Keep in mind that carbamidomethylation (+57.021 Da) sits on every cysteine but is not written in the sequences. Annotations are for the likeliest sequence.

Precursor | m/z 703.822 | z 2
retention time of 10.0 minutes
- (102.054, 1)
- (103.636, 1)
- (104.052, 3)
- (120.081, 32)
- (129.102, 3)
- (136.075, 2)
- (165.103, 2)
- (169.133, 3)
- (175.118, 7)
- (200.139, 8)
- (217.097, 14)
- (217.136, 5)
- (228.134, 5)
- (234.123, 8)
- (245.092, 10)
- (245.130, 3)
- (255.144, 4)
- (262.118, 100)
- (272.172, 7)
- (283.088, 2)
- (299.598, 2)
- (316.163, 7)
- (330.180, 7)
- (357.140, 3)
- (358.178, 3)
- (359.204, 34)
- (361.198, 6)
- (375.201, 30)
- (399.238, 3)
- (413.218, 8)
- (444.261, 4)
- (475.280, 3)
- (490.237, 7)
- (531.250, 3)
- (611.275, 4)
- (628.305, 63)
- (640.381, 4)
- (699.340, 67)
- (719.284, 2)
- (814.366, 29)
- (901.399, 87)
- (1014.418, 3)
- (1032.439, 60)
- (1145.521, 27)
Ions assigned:
  175.118 y1 +R
  272.172 y2 +P
  359.204 y3 +S
  531.250 y5 +GD
  628.305 y6 +P
  699.340 y7 +A
  814.366 y8 +D
  901.399 y9 +S
  1032.439 y10 +M
  1145.521 y11 +L
  262.118 b2 +FN
  375.201 b3 +L
  255.144 y2-NH3
  611.275 y6-NH3
  245.092 b2-NH3
  358.178 b3-NH3
  234.123 a2
  200.139 int(NL-CO)
  217.136 int(LM-CO)
  228.134 int(NL)
  245.130 int(LM)
  357.140 int(PGDS)
  104.052 immonium M
  120.081 immonium F
Hits:
#1 FNLMSDAPGDSPR (confidence 99%)
Mods: none
Observed mass: 1405.629 Da
Stretches of unproven order: F1-N2, G9-D10

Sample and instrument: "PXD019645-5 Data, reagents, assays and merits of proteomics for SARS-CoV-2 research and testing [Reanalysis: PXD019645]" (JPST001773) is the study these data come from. The enzyme used for digestion was trypsin. Run on Orbitrap Fusion Lumos.